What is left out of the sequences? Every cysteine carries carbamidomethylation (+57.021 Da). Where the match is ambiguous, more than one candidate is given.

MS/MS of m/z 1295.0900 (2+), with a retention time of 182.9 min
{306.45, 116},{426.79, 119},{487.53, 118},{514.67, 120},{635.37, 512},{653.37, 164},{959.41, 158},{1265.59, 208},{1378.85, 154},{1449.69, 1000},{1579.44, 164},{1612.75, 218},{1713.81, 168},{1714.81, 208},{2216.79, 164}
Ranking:
#1 AGTETETWTYPSPQMFWNAMLK	60%
#2 something unlisted	40%
Ions assigned: 1449.69 y12, 1612.75 y13, 1713.81 y14, 959.41 b9-H2O, 1714.81 y14+i

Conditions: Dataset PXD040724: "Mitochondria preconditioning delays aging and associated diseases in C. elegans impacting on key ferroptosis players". Sample organism: Caenorhabditis elegans. The study asks whether mild iron depletion, through frataxin silencing or the iron chelator bipyridine, protects C. elegans against hypoxia-, age- and proteotoxicity-induced neuromuscular decline, possibly by counteracting ferroptosis. Proteomics of worm lysates was used to examine the mechanism. Sample conditions: material: whole worms; extract: tryptic digest of worm lysate. Enzyme used for proteolysis: trypsin. Spectra from Q Exactive.